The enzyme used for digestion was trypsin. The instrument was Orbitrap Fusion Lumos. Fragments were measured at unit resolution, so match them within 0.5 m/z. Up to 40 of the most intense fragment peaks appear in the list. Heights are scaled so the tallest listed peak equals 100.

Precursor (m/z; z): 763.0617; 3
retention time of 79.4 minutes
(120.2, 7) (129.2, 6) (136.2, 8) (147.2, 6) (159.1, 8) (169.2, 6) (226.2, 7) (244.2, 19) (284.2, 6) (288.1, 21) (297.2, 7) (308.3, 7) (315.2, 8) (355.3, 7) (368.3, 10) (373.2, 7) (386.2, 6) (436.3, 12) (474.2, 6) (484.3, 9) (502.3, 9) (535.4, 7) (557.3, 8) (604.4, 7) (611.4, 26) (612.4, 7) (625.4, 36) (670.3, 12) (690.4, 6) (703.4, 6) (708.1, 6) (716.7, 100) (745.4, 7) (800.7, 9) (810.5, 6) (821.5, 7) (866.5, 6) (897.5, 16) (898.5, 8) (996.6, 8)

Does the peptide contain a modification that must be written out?
The answer is no.

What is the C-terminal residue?
Lysine (K)

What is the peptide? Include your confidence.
{"DGDITWPAPPIQVSAQPQAAPK": 0.99}

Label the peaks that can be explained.
147.2 y1 +K, 244.2 y2 +P, 315.2 y3 +A, 386.2 y4 +A, 611.4 y6 +PQ, 810.5 y8 +AQ, 897.5 y9 +S, 996.6 y10 +V, 716.7 y14(2+), 800.7 y16(2+) +PA, 288.1 b3 +DGD, 502.3 b5 +IT, 129.2 y1-H2O, 226.2 y2-H2O, 297.2 y3-H2O, 368.3 y4-H2O, 484.3 b5-H2O, 670.3 b6-H2O, 373.2 a4, 474.2 a5, 159.1 immonium W, 612.4 y6 isotope, 898.5 y9 isotope